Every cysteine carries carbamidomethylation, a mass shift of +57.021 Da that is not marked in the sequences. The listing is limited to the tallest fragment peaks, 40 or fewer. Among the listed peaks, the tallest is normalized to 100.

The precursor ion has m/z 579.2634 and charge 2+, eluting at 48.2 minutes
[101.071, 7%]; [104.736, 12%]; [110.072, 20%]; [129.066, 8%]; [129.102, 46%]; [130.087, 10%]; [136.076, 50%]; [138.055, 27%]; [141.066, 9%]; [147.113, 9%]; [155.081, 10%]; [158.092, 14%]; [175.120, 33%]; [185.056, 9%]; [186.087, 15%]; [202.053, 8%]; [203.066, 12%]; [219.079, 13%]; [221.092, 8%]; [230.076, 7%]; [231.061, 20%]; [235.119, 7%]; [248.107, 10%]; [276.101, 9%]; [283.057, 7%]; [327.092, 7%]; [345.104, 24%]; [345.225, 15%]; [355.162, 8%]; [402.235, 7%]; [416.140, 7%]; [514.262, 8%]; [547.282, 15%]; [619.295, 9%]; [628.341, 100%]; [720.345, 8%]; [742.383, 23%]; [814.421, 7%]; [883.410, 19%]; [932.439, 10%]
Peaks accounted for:
* 175.12 = y1 +R
* 345.23 = y3 +AV
* 628.34 = y6 +PGE
* 742.38 = y7 +N
* 231.06 = b2 +DD
* 345.10 = b3 +N
* 416.14 = b4 +A
* 158.09 = y1-NH3
* 514.26 = y5-NH3
* 327.09 = b3-H2O
* 203.07 = a2
* 155.08 = int PG
* 186.09 = int NA
* 230.08 = int DN
* 355.16 = int PGEA
Match: DDNANPGEAVR
Posterior probability: 0.99
Intensity explained: 47%; Taxon: Bordetella bronchiseptica; Stretches of unproven order: P6-E8, A9-V10

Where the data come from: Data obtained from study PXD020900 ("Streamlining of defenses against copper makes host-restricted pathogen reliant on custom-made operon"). Sampled organism(s): Bordetella bronchiseptica. Sample conditions: material: cells; medium: Stainer-Scholte medium. Peptides were generated by digestion with trypsin. Instrument: Q Exactive.